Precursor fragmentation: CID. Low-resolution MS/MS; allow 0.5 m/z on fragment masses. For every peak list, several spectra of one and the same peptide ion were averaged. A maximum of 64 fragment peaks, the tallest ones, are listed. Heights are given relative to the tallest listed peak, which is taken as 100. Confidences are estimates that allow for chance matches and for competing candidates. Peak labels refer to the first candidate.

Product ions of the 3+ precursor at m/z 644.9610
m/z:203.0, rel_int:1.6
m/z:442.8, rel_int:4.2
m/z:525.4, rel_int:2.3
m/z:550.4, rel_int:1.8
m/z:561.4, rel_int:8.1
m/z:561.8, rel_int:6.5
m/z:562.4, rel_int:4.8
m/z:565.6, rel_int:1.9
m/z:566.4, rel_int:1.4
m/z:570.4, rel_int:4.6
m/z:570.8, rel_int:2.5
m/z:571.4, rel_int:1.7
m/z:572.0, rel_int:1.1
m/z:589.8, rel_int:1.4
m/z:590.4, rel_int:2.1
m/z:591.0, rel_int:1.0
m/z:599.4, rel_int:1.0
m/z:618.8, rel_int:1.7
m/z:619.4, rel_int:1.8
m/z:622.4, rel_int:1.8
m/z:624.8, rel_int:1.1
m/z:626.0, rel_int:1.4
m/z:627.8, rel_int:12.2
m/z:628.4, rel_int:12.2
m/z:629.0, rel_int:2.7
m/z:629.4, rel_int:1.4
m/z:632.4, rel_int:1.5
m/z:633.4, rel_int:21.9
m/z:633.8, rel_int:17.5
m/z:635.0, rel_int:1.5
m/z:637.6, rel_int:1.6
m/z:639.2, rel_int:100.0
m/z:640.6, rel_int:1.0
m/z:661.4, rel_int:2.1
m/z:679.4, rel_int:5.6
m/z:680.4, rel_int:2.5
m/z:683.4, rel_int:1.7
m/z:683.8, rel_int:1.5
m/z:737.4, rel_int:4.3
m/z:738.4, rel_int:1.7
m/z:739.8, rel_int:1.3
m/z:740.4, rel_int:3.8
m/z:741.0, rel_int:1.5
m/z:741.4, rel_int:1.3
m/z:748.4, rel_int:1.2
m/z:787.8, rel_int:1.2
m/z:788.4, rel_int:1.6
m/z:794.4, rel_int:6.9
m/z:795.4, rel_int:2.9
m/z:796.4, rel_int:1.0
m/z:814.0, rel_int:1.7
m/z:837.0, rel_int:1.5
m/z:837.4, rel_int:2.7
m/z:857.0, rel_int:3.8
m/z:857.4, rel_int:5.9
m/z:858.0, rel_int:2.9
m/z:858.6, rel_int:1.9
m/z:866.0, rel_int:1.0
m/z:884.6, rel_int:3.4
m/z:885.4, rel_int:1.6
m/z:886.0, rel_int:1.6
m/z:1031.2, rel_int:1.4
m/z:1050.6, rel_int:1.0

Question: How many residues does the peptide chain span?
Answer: Peptide length = 17 residues.

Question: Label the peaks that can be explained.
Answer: 442.8 (y7++) | 525.4 (b10++) | 561.4 (y10-H2O++) | 570.4 (y10++) | 627.8 (y11++) | 639.2 (parent-H2O+++) | 661.4 (b6-H2O) | 679.4 (b6) | 680.4 (b6 13C) | 737.4 (y6) | 738.4 (y6 13C) | 794.4 (b7) | 795.4 (b7 13C) | 857.0 (y15-H2O++) | 884.6 (y7) | 885.4 (y7 13C)

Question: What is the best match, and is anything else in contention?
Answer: MASFLEDPGTFDDFVNK
Probability correct: 99%
Lower-ranked matches: -

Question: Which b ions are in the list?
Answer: b6, b7 and b10.